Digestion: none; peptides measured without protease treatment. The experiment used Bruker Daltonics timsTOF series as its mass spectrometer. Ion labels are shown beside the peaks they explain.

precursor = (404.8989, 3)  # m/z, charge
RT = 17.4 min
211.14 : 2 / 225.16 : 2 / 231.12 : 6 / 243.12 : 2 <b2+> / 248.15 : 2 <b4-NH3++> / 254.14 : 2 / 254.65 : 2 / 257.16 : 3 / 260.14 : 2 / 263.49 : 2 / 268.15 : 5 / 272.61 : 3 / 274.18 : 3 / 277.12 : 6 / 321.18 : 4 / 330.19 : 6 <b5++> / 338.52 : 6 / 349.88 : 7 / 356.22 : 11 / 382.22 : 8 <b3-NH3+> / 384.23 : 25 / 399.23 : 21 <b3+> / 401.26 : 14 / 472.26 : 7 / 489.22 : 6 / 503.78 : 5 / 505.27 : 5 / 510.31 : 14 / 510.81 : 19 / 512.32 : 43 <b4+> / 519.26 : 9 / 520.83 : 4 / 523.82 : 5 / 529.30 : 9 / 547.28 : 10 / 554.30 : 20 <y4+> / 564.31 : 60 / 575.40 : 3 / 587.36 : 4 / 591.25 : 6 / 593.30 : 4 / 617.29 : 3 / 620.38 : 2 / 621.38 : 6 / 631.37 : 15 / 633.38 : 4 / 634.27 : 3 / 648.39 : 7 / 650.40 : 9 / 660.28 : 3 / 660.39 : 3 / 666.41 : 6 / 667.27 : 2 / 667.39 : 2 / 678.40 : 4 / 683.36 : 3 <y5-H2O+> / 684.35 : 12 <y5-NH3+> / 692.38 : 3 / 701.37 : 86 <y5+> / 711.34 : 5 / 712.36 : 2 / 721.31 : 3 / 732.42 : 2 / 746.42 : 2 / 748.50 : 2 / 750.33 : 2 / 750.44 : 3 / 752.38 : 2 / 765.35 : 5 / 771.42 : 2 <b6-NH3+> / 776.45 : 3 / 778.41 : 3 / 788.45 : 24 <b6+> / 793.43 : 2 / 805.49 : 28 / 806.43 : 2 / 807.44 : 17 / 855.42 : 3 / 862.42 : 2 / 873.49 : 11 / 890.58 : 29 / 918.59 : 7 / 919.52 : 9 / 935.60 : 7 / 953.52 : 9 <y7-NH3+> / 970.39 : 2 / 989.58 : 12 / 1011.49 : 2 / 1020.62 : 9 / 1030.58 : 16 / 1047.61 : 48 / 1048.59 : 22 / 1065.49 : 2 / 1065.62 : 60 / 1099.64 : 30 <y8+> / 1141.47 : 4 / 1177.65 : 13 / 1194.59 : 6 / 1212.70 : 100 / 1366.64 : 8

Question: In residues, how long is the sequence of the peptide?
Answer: 9 amino acid residues.

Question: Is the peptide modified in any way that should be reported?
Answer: No, there is none to report.

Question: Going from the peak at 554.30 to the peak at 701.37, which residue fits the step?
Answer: The gap amounts to 147.07; the matching residue is phenylalanine (F) at residue mass 147.07.

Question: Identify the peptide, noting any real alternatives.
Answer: LERLFERHI
Chance of being right: 99%
Other candidates: none in contention